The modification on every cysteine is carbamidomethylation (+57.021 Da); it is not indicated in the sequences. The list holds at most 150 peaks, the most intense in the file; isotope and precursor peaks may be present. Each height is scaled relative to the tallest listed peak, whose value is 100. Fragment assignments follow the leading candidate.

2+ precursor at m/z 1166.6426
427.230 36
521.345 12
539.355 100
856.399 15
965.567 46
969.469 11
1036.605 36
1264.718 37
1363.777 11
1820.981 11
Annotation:
- y_5, 539.355
- y_9, 965.567
- y_12, 1264.718
- int. PNSK, 427.230
- y_10, 1036.605
- b_8, 856.399
- b_9, 969.469
- y_13, 1363.777
Candidate: LAQEADLDLVEVAPNSKPPVVK
Confidence: probable, 90%
Intensity explained: 93% | Source protein: Translation initiation factor IF-3 (infC, A0AAD3X251) | Observed mass: 2331.271 Da | Order taken from the database: L1-D8, E11-V12, P14-K17, P18-K22

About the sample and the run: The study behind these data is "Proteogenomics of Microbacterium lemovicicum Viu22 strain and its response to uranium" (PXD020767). Sample source (organism): Microbacterium sp. LEw-1055. Sample conditions: strain: Viu22. Proteolytic enzyme: trypsin. Which instrument? Q Exactive HF.